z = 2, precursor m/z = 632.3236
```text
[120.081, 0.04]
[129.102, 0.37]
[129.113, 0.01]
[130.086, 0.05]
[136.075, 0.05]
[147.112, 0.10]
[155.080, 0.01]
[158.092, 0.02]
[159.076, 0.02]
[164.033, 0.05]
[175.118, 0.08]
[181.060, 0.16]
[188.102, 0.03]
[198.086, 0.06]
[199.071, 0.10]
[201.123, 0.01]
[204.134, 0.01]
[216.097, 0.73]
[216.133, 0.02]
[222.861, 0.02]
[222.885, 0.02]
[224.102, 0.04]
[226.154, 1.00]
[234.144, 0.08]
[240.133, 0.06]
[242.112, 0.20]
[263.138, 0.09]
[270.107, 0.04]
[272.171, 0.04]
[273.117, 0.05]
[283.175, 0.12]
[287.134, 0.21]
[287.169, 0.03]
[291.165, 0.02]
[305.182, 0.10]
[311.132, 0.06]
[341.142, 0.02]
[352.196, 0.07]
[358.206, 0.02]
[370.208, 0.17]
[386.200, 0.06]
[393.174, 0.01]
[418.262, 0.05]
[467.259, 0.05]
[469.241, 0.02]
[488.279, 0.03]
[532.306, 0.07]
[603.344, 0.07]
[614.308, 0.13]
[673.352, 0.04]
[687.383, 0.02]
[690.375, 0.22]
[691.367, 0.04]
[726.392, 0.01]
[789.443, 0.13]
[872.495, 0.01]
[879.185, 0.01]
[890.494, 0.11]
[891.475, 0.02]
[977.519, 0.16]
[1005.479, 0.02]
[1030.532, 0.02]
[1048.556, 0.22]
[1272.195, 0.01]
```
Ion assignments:
m/z 147.112: y1 +K
m/z 234.144: y2 +S
m/z 305.182: y3 +A
m/z 418.262: y4 +I
m/z 532.306: y5 +N
m/z 603.344: y6 +A
m/z 690.375: y7 +S
m/z 789.443: y8 +V
m/z 890.494: y9 +T
m/z 977.519: y10 +S
m/z 1048.556: y11 +A
m/z 216.097: b2 +SQ
m/z 287.134: b3 +A
m/z 129.102: y1-H2O
m/z 130.086: y1-NH3
m/z 216.133: y2-H2O
m/z 287.169: y3-H2O
m/z 673.352: y7-NH3
m/z 198.086: b2-H2O
m/z 199.071: b2-NH3
m/z 270.107: b3-NH3
m/z 188.102: a2
m/z 159.076: internal-AS
m/z 201.123: internal-TV
m/z 273.117: internal-SAN
m/z 370.208: internal-ANIA
m/z 386.200: internal-SANI
Candidate sequences:
  SQASTVSANIASK, fairly confident, 90%
Mass error: -11.1 ppm
Share of listed intensity explained: 56%
Backbone bonds with an ion: 11 of 12
Species: Mus musculus
Observed mass: 1262.633 Da

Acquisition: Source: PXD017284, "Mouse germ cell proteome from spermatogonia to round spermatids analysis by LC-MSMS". Sample species: Mus musculus. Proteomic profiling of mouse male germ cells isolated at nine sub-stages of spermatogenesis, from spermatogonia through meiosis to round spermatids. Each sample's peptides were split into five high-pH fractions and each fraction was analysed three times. Sample conditions: material: male germ cells; fraction: fraction 2. The proteins had been digested by trypsin. Tandem mass spectra were obtained on Q Exactive HF by means of HCD fragmentation.